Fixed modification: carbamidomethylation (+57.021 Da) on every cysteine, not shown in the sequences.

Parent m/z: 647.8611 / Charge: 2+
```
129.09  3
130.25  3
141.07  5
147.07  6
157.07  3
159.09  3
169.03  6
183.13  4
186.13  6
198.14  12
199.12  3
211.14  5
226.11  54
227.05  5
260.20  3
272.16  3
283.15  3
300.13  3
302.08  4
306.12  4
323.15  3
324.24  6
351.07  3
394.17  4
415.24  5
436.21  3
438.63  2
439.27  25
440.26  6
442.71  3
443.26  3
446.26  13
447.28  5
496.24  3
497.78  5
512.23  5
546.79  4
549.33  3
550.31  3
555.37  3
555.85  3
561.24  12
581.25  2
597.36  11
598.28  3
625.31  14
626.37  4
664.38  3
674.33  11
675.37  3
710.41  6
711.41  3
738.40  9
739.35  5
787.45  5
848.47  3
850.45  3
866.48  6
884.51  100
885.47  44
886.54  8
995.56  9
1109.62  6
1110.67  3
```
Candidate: ANPQPLLDWLK
Estimated confidence: confident, 99%
Modifications: none; Precursor error: -0.4 ppm; Matched intensity: 49%; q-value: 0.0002; Source protein: Uncharacterized protein (Tery_3997, Q10XK4); Organism: Trichodesmium erythraeum; Order not shown by the fragments: A1-N2
Fragment matches: y1 147.07, y2 260.20, y3 446.26, y4 561.24, y5 674.33, y6 787.45, y7 884.51, y7(2+) 442.71, y9 1109.62, y9(2+) 555.37, b2 186.13, b3 283.15, y1-H2O 129.09, y7-H2O 866.48, y8-NH3 995.56, b2-NH3 169.03, immonium W 159.09, y3 13C 447.28, y5 13C 675.37, y7 13C 885.47, y9 13C 1110.67

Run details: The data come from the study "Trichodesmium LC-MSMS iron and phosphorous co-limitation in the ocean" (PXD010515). organism=Trichodesmium erythraeum IMS101. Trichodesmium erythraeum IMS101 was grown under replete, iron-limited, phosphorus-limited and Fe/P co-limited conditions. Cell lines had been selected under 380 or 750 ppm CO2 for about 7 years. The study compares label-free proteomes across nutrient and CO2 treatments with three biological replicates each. Recorded for this sample: strain: IMS101. Protein cleavage by trypsin. The instrument used was Orbitrap Fusion. MS2 resolution: low (0.5 m/z tolerance).